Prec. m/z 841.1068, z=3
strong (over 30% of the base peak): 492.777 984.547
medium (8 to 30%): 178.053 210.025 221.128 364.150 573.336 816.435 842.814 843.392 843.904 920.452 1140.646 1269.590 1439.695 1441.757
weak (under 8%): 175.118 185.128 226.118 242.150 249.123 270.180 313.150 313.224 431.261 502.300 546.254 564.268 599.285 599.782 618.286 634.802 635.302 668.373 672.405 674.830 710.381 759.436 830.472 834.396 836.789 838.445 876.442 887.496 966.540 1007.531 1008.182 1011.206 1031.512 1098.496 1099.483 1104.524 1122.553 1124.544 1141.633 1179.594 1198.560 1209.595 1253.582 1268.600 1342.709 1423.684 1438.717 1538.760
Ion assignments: 984.547 -> y11+; 492.777 -> y11++; 573.336 -> y6+; 1140.646 -> y13+; 887.496 -> y10+; 1098.496 -> b9+; 599.782 -> b10++ M+1; 1268.600 -> b11+; 1438.717 -> b13+; 1179.594 -> b24-NH3++; 635.302 -> b11++ M+1; 759.436 -> y8+; 599.285 -> b10++; 431.261 -> y4+; 634.802 -> b11++; 502.300 -> y5+; 672.405 -> y7+; 226.118 -> int(PGA); 270.180 -> int(LGV); 242.150 -> int(ALG); 830.472 -> y9+; 185.128 -> int(AL); 313.150 -> int(PGAS); 966.540 -> y11-H2O+
Proposed sequence: C(+47.98)LNGLRETYVALGVPGASVAAGVQK (prob. 75%)
Precursor neutral mass: 2520.299 Da

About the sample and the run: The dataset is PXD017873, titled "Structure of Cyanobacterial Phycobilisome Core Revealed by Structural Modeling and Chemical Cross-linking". Sampled organism(s): Synechocystis sp. PCC 6803 substr. GT-S. Sample details: treatment: BS3 chemical cross-linking. The protease used was trypsin. Measured on Q Exactive HF.